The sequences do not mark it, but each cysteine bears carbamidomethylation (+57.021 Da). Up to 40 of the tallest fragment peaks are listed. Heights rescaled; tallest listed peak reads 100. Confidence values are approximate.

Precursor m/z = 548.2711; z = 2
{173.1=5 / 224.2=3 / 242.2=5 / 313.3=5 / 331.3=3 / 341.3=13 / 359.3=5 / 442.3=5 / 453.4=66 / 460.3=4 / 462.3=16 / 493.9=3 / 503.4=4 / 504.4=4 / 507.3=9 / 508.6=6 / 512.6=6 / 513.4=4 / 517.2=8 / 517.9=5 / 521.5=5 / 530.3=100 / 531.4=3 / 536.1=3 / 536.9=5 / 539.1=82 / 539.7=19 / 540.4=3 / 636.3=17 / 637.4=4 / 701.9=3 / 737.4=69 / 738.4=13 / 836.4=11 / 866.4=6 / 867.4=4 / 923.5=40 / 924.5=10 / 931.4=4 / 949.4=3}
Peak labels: 507.3 (y4); 636.3 (y5 +E); 737.4 (y6 +T); 836.4 (y7 +V); 923.5 (y8 +S); 462.3 (y8²⁺); 173.1 (b2 +AT); 359.3 (b4 +SV); 460.3 (b5 +T); 949.4 (b9); 453.4 (y8-H2O²⁺); 242.2 (b3-H2O); 341.3 (b4-H2O); 442.3 (b5-H2O); 931.4 (b9-H2O); 331.3 (a4); 539.1 (precursor-H2O²⁺); 637.4 (y5 13C); 738.4 (y6 13C); 924.5 (y8 13C)
Proposed peptide: ATSVTECTVK (0.99)
Mods: only the fixed ones
Molecular formula: C44H78N12O18S
Mass error: -0.1 ppm
Explained intensity: 66%
Bond coverage: 6 of 9
Neutral mass: 1094.528 Da
Order not shown by the fragments: A1-T2, C7-V9

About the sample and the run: The specimen is from Magallana gigas. The sample: material: gill mitochondria; extract: phosphoprotein-enriched mitochondrial proteins. Cleavage enzyme: trypsin. The fragment scans are low resolution (about ±0.5 m/z).